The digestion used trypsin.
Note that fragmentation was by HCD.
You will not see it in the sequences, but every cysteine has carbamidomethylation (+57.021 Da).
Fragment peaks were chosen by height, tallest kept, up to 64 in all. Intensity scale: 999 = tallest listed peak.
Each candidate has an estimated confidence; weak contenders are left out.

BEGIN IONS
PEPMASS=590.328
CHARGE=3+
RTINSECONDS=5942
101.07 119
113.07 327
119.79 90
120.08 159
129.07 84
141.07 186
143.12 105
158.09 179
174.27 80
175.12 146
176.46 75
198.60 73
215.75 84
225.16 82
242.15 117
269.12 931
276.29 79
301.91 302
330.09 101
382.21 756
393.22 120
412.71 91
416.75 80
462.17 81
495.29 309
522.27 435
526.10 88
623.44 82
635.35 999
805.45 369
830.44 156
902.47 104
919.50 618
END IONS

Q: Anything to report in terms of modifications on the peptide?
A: Yes. On the peptide: carbamylation on the N-terminus.

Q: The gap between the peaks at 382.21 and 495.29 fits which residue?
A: It works out to 113.08, which fits leucine or isoleucine (L/I) (residue mass 113.08).

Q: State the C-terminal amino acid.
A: Arginine, i.e. R.

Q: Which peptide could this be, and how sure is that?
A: (carb)-PQLLQNINGIIEAFR
Probability correct: 0.99

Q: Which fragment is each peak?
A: 101.07 is Imm-Q | 113.07 is a1 | 120.08 is Imm-F | 141.07 is b1 | 158.09 is y1-NH3 | 175.12 is y1 | 242.15 is int QL | 269.12 is b2 | 382.21 is b3 | 393.22 is y3 | 495.29 is b4 | 522.27 is y4 | 635.35 is y5 | 805.45 is y7 | 902.47 is y8-NH3 | 919.50 is y8

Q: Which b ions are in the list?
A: b1, b2, b3 and b4.

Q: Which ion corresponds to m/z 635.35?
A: m/z: 635.35 | Ion: y5 | Description: the last 5 residues (IEAFR), charge 1+